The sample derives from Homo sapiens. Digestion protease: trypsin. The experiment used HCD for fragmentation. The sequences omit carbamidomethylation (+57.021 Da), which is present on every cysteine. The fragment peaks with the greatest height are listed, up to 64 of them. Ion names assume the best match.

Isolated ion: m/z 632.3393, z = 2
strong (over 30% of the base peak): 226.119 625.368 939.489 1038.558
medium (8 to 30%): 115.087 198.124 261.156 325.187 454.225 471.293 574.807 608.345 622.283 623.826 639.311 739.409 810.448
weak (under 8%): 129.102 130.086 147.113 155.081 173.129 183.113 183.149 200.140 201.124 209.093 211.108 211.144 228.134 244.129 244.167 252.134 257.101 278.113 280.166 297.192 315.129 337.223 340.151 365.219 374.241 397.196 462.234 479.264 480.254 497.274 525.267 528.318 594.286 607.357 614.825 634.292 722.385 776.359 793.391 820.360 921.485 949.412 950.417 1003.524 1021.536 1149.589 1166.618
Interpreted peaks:
mz,ion
226.12,b2
625.37,y6
1038.56,y10
939.49,y9
325.19,b3
471.29,y4
198.12,a2
261.16,y2
810.45,y8
739.41,y7
639.31,b6
608.35,y6-NH3
454.23,b4
574.81,y11-H2O²⁺
623.83,precursor-NH3²⁺
622.28,b6-NH3
497.27,a5
129.10,y1-H2O
525.27,b5
793.39,b8
1149.59,y11-NH3
479.26,int PGPLN
1166.62,y11
528.32,y5
365.22,int PGPL
776.36,b8-NH3
147.11,y1
1021.54,y10-NH3
921.49,y9-H2O
183.15,int PL-CO
1003.52,b10
244.13,y2-NH3
200.14,int QV-CO
155.08,int PG
209.09,b2-NH3
211.14,int PL
228.13,int QV
374.24,y3
722.39,y7-NH3
297.19,a3
252.13,int PGP
315.13,int EAN
130.09,y1-NH3
Rank 1: PQVEANPGPLNK - 99%
PTMs: none; Molecular formula: C55H90N16O18; Precursor mass error: +1.7 ppm; Cleavages seen: 11 of 11; Order not fixed by the main ion series: none